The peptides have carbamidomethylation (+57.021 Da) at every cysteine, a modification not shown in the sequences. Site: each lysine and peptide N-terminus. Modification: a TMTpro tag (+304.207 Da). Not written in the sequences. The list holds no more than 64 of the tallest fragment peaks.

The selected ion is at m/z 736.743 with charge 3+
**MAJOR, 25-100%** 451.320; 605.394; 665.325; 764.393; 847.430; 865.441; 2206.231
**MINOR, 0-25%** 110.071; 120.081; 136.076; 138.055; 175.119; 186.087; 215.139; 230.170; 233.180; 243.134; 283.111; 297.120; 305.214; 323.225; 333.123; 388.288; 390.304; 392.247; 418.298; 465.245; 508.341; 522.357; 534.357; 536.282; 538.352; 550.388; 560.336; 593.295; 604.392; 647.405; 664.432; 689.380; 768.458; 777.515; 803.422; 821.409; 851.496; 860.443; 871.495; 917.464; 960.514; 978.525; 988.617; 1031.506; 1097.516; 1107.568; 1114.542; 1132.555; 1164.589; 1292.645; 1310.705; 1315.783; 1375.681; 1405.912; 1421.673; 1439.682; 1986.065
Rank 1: SPAENGGNTAEVLNVK
Certainty: almost certain
Runners-up: none in contention
Modifications: only the fixed ones
Chemical formula: C82[13C]14H160N22[15N]4O32
Calculated mass: 2207.2043 Da
Bonds covered: 12 of 15
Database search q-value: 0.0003
From protein: Myosin light chain kinase, smooth muscle (Mylk, D3ZFU9)
Residues: 987-1002
Taxon: Rattus norvegicus
Assigned peaks: {"305.214": "tag ion", "392.247": "b1", "451.320": "y1", "550.388": "y2", "560.336": "b3", "647.405": "y3-NH3", "664.432": "y3", "689.380": "b4", "777.515": "y4", "803.422": "b5", "860.443": "b6", "917.464": "b7", "1031.506": "b8", "1114.542": "b9-H2O", "1132.555": "b9"}

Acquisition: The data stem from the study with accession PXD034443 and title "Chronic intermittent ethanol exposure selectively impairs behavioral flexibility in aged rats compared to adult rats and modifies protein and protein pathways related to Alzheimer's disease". The sample is from Rattus norvegicus. Recorded for this sample: material: hippocampus; time: young adult (8 weeks old at start); tmt mix: ethanol gavage and water gavage rats; fraction: 21. The proteins had been digested by trypsin. These spectra were measured on Q Exactive HF.